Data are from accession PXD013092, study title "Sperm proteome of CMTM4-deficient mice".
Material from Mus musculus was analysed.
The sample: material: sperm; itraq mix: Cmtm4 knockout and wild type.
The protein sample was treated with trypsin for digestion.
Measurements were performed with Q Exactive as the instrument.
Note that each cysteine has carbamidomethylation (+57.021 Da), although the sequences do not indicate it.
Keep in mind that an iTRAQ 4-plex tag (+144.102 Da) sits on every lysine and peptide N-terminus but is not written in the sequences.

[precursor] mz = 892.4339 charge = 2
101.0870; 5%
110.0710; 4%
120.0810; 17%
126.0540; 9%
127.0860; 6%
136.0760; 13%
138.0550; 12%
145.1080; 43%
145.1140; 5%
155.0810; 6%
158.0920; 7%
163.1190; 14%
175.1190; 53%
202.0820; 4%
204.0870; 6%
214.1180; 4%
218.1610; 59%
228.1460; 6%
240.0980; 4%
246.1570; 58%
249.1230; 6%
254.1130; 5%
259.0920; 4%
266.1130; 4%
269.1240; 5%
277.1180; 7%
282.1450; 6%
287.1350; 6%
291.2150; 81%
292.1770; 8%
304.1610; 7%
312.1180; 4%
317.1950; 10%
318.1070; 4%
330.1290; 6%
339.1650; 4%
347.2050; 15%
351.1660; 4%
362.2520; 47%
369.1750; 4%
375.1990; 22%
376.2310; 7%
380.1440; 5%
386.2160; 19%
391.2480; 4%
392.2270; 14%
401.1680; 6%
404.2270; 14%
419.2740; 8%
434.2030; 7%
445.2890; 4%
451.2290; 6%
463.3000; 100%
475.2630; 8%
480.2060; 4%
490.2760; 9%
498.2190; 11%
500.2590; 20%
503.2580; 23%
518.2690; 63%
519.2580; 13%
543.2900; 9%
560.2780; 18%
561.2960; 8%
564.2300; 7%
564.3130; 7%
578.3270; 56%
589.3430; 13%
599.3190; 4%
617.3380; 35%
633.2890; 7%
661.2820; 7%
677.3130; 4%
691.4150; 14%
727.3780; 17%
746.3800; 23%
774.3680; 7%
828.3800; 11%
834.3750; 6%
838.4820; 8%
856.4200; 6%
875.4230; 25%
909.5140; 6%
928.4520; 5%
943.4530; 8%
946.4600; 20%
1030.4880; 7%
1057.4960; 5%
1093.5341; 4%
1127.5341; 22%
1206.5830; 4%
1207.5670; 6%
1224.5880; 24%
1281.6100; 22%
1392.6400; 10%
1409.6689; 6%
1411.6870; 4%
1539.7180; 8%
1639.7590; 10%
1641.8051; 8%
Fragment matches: 120.0810 F immonium, 136.0760 Y immonium, 145.1080 whole tag, 158.0920 y1-NH3, 175.1190 y1, 218.1610 a1, 246.1570 b1, 282.1450 internal-PPS, 287.1350 y2-NH3, 304.1610 y2, 339.1650 internal-GPPS, 347.2050 a2, 369.1750 internal-PPSS, 375.1990 b2, 380.1440 internal-SEY, 401.1680 internal-PSSE, 434.2030 y3-NH3, 451.2290 y3, 475.2630 a3, 498.2190 internal-PPSSE, 503.2580 b3, 560.2780 b4, 564.2300 internal-PSSEY, 564.3130 y4, 661.2820 internal-PPSSEY, 677.3130 internal-PSSEYI, 727.3780 y5, 856.4200 y6, 928.4520 b8, 943.4530 y7, 1030.4880 y8, 1057.4960 b9, 1127.5341 y9, 1206.5830 y10-H2O, 1207.5670 y10-NH3, 1224.5880 y10, 1281.6100 y11, 1392.6400 y12-NH3, 1409.6689 y12
Likeliest peptide: TEQGPPSSEYIFER
Chance of being right: 0.99
Runners-up: none
Mods: only the fixed ones; Intensity explained: 40%; Cleavages seen: 13 of 13; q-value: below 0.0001; Taxon: Mus musculus; Stretches of unproven order: none